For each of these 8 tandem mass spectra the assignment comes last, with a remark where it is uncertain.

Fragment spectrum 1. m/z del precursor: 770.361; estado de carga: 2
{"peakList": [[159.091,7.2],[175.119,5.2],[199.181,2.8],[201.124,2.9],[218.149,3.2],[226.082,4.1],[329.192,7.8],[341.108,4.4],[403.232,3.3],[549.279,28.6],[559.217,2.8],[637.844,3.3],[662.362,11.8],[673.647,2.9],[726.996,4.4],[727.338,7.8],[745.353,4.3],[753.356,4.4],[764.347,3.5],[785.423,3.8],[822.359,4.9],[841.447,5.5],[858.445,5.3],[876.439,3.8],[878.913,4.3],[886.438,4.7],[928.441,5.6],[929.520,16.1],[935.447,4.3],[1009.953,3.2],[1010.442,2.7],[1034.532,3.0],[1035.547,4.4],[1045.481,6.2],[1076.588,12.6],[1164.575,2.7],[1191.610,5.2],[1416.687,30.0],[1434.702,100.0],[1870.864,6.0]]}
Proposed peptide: no reliable match

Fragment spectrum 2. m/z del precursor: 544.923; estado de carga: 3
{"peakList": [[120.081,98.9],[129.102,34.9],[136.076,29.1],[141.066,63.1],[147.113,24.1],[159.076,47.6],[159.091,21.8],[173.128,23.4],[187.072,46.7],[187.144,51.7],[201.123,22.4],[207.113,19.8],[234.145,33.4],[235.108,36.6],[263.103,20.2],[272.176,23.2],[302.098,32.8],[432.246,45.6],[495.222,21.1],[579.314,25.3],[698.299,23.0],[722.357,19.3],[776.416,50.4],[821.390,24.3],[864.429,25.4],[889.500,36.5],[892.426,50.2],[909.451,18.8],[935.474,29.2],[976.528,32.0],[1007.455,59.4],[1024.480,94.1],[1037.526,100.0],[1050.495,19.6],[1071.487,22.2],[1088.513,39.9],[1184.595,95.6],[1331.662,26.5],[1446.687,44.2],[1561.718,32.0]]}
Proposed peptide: ADDFFGTD[+57.0215]KFPTSK (55%); alternatively ADDFFGTDK[+57.0215]FPTSK (15%)
Identified fragments for the first candidate:
1037.526 → y9
120.081 → immonium F
1184.595 → y10
159.076 → a2
187.072 → b2
432.246 → y4
1446.687 → y12
235.108 → internal DF-CO
129.102 → y1-H2O
234.145 → y2
302.098 → b3
1561.718 → y13
1331.662 → y11
579.314 → y5
147.113 → y1
263.103 → internal DF

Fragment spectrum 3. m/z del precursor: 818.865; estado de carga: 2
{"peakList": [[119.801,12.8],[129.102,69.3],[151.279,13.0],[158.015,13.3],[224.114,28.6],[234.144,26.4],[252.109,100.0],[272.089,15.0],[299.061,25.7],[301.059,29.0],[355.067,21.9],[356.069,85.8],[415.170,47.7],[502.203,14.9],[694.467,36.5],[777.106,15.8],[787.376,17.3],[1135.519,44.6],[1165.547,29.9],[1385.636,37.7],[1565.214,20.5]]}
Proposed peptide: GH[+57.0215]YSPAEINDDFSK (25%); alternatively [+57.0215]-GHYSPAEINDDFSK (10%)
Identified fragments for the first candidate:
252.109 → b2
129.102 → y1-H2O
415.170 → b3
1135.519 → y10
1385.636 → y12
224.114 → a2
234.144 → y2
502.203 → b4

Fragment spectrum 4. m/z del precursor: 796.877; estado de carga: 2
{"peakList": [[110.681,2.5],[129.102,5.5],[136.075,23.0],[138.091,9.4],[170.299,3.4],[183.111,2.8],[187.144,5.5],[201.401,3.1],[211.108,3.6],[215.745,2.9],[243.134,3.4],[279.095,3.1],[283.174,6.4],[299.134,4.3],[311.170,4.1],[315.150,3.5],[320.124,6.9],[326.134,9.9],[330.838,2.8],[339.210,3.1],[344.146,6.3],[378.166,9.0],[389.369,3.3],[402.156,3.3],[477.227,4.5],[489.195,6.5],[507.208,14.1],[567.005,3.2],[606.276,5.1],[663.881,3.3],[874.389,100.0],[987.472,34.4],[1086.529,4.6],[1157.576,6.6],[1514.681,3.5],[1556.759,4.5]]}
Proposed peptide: EVDYVIPANDD[+57.0215]ASK (35%)
Identified fragments:
874.389 → y8
987.472 → y9
136.075 → immonium Y
507.208 → b4
326.134 → b3-H2O
378.166 → internal VDY
489.195 → b4-H2O
344.146 → b3
129.102 → y1-H2O
606.276 → b5
477.227 → y4
211.108 → b2-H2O
279.095 → internal DY

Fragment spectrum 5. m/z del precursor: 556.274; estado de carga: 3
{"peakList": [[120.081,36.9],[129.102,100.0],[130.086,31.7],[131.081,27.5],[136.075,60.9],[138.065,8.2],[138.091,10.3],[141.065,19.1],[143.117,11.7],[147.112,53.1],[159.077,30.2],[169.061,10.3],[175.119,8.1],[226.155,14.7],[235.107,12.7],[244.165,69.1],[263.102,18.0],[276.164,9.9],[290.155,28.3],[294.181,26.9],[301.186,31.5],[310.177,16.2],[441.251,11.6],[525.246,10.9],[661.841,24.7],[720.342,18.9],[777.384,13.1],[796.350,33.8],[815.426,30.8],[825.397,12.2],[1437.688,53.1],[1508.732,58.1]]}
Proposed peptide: GTADAGEHIVD[+57.0215]GKDPK (15%); alternatively GTADAGEHIVDGKD[+57.0215]PK (15%)
Identified fragments for the first candidate:
129.102 → y1-H2O
244.165 → y2
1508.732 → y14
1437.688 → y13
147.112 → y1
130.086 → y1-NH3
815.426 → y7
159.077 → b2
131.081 → a2
661.841 → y12++
141.065 → b2-H2O
226.155 → y2-H2O

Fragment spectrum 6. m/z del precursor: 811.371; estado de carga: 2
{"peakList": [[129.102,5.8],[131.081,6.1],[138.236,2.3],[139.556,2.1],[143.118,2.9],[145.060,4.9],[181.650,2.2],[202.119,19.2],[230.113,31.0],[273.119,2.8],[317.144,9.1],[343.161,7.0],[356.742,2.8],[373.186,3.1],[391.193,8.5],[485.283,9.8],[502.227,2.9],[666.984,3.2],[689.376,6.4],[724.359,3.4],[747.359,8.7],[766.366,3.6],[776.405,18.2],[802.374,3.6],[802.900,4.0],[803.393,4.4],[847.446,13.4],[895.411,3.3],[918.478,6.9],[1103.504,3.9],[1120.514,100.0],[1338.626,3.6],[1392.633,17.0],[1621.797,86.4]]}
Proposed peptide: [+57.0215]-TASGQPGAEYWQNR (35%)
Identified fragments:
1120.514 → y9
230.113 → b2
202.119 → a2
1392.633 → y12
317.144 → b3
131.081 → a1
145.060 → internal SG
1103.504 → y9-NH3
766.366 → y5
802.374 → precursor-H2O++
895.411 → y6
502.227 → b5
273.119 → internal SGQ

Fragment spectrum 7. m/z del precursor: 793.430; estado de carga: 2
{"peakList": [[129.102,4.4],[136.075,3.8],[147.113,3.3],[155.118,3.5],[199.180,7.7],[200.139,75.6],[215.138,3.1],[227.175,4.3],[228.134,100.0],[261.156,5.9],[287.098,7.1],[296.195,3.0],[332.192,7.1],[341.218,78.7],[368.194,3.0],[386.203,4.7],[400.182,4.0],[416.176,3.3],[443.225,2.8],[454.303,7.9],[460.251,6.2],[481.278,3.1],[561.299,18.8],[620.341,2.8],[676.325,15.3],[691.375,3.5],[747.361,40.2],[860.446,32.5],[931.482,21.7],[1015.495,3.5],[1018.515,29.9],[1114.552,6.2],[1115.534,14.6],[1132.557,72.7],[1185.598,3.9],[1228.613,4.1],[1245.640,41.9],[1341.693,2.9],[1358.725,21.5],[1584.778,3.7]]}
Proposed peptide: [+57.0215]-GLLINSAIADTQANK (70%)
Identified fragments:
228.134 → b2
341.218 → b3
200.139 → a2
1132.557 → y11
1245.640 → y12
747.361 → y7
860.446 → y8
1018.515 → y10
931.482 → y9
1358.725 → y13
561.299 → y5
676.325 → y6
1115.534 → y11-NH3
454.303 → b4
199.180 → internal LL-CO
332.192 → y3
460.251 → y4
1114.552 → y11-H2O
261.156 → y2
386.203 → internal INSA
129.102 → y1-H2O
227.175 → internal LL
1228.613 → y12-NH3
147.113 → y1
416.176 → internal ADTQ
1341.693 → y13-NH3
443.225 → y4-NH3

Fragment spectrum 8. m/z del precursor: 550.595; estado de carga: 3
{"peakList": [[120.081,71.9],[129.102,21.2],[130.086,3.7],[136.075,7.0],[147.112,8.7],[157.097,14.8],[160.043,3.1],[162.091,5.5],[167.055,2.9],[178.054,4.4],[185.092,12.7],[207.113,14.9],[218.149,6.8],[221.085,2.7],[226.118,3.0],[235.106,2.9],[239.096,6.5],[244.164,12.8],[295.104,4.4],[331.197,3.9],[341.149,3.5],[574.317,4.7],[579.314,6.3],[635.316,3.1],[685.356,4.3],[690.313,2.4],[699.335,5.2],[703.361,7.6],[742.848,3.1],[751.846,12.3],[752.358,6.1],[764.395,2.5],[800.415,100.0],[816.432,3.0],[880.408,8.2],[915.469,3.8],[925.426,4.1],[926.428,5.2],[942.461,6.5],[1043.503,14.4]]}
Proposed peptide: FSEDKTS[+27.9949]TFTFSPK (60%); alternatively FSEDKTST[+27.9949]FTFSPK (25%)
Identified fragments for the first candidate:
120.081 → immonium F
129.102 → y1-H2O
207.113 → a2
157.097 → y3-H2O++
1043.503 → y9
244.164 → y2
185.092 → internal SP
751.846 → y13++
147.112 → y1
942.461 → y8
579.314 → y5
699.335 → y12-H2O++
925.426 → y8-NH3
331.197 → y3
130.086 → y1-NH3
742.848 → y13-H2O++
235.106 → b2
690.313 → b6-H2O

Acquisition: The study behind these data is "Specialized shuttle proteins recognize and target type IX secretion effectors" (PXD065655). Taxon: Flavobacterium johnsoniae. Cleavage enzyme: trypsin. Data were collected on Q Exactive Plus. These are deconvoluted peaks, so an ion of higher charge, the precursor included, can appear at its 1+ m/z.